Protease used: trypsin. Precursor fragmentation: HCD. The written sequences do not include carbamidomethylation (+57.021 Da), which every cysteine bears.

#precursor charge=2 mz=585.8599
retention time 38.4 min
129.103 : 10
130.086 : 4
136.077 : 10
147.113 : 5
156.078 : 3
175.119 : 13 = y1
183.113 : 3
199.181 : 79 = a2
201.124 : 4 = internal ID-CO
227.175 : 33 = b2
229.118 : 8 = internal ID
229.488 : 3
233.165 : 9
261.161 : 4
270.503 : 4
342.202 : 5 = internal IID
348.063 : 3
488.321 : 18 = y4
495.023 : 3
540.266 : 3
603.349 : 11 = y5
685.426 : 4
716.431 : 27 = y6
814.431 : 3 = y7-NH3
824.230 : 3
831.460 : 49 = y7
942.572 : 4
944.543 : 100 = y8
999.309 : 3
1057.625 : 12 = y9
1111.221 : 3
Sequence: IIIDLDTIVR
Confidence in the match: 99%
Mods: none
Matched intensity: 82%
Observed mass: 1169.705 Da
Residues the ladder does not order: T7-V9